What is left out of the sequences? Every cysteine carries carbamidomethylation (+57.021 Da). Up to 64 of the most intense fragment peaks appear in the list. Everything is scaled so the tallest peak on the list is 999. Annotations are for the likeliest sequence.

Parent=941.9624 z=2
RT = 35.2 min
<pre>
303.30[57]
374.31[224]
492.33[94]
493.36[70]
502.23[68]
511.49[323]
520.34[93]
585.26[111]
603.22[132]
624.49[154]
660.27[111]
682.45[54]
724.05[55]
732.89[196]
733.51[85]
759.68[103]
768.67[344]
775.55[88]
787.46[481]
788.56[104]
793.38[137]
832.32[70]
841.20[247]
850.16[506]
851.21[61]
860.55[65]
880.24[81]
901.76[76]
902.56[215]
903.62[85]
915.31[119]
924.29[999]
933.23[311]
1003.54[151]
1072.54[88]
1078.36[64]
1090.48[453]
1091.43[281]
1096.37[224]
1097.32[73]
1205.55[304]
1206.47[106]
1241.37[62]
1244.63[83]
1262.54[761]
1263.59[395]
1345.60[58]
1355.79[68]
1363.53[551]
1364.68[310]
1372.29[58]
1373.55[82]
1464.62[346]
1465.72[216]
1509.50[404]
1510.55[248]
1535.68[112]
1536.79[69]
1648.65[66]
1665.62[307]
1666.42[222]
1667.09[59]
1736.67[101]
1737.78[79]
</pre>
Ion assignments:
374.31 y4
511.49 y5 +H
624.49 y6 +L
787.46 y7 +Y
902.56 y8 +D
1003.54 y9 +T
1090.48 y10 +S
1205.55 y11 +D
1262.54 y12 +G
1363.53 y13 +T
682.45 y13++
1464.62 y14 +T
732.89 y14++
1535.68 y15 +A
768.67 y15++
850.16 y16++ +Y
520.34 b5
793.38 b8 +TGD
880.24 b9 +S
1096.37 b11 +TD
1509.50 b14 +YLH
1665.62 b16 +GV
1736.67 b17 +A
1072.54 y10-H2O
1244.63 y12-H2O
1345.60 y13-H2O
660.27 b7-H2O
1078.36 b11-H2O
1241.37 b12-H2O
1648.65 b16-NH3
492.33 a5
603.22 b6-H2O or y11++
933.23 parent-H2O++
788.56 y7 isotope
903.62 y8 isotope
1091.43 y10 isotope
1097.32 b11 isotope
1206.47 y11 isotope
1263.59 y12 isotope
1364.68 y13 isotope
1465.72 y14 isotope
1510.55 b14 isotope
1536.79 y15 isotope
1737.78 b17 isotope
ID: ALYATTGDSTDYLHGVAK - 0.99
Modifications: none; Monoisotopic mass: 1881.9109 Da; Precursor error: -0.3 ppm; Bonds covered: 15 of 17; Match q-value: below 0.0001; Measured neutral mass: 1881.910 Da; Order taken from the database: A1-L2, G15-V16

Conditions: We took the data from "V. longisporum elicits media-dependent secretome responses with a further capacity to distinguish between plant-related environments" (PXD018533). Organism(s): Verticillium longisporum. Sample conditions: strain: Vl43; material: culture supernatant (exoproteome); medium: simulated xylem medium; time: 4 days in test medium after 4 days pre-culture. Cleavage enzyme: trypsin. Which instrument and fragmentation? LTQ Orbitrap Velos and CID. The fragment scans are low resolution (about ±0.5 m/z).